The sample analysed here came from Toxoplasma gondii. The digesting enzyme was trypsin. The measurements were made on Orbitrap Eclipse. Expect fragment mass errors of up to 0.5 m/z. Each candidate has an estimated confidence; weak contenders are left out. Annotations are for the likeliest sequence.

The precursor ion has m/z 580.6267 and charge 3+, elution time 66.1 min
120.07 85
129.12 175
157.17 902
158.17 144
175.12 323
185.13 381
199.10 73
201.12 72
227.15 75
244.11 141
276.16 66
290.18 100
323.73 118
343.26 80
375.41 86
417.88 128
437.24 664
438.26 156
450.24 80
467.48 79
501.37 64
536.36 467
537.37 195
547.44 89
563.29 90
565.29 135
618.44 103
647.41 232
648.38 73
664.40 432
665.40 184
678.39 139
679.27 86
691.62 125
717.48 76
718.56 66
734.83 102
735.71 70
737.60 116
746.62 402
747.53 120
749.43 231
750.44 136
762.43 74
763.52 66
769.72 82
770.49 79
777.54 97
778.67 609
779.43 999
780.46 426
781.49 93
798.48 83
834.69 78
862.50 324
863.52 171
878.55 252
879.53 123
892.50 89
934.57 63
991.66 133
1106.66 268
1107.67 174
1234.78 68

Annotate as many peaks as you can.
120.07 Imm-F
157.17 a2 or y1-H2O
175.12 y1
185.13 b2
290.18 y2
375.41 b7(2+)
437.24 y3
438.26 y3 iso1
536.36 y4
537.37 y4 iso1
647.41 y5-NH3
648.38 y5-NH3 iso1
664.40 y5
665.40 y5 iso1
691.62 y11(2+)
734.83 y12(2+)
749.43 b7
750.44 b7 iso1
762.43 y6-NH3
778.67 y13(2+)
779.43 y6
780.46 y6 iso1
862.50 b8
863.52 b8 iso1
878.55 y7
879.53 y7 iso1
991.66 y8
1106.66 y9
1107.67 y9 iso1
1234.78 y10

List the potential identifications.
- ALSSM[+15.9949]KDLVDQVFDR: 99%

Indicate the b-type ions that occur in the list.
b2, b7 and b8.

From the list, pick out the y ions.
y1, y2, y3, y4, y5, y6, y7, y8, y9, y10, y11, y12 and y13.

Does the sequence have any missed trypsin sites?
n = 1; after K6.